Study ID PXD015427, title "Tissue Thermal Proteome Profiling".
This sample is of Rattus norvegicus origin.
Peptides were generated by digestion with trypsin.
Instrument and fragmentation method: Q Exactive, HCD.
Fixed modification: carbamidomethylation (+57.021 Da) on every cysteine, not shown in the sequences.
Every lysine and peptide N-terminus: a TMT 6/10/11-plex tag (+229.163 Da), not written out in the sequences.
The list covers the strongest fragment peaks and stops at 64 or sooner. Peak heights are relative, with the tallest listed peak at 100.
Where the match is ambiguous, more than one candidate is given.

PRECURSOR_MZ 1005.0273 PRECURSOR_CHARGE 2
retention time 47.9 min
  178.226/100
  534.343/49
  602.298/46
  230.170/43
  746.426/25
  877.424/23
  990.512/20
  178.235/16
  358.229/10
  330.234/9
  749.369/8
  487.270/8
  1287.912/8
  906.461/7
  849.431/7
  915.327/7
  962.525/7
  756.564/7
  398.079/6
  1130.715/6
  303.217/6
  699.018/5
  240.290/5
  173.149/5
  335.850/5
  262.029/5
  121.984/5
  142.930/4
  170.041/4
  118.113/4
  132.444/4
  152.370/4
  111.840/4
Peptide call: QEDFQLLCPDGTK
P(correct): 99%
Modifications: only the fixed ones
Chemical formula: C82[13C]8H143N19[15N]2O28S
Error: +2.9 ppm
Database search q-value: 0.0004
Neutral mass: 2008.040 Da
Order not fixed by the main ion series: P9-D10, G11-K13
Peaks accounted for: intact tag 230.170, a1 330.234, b1 358.229, b2 487.270, y3 534.343, b3 602.298, y5 746.426, b4 749.369, a5 849.431, b5 877.424, y6 906.461, b6 990.512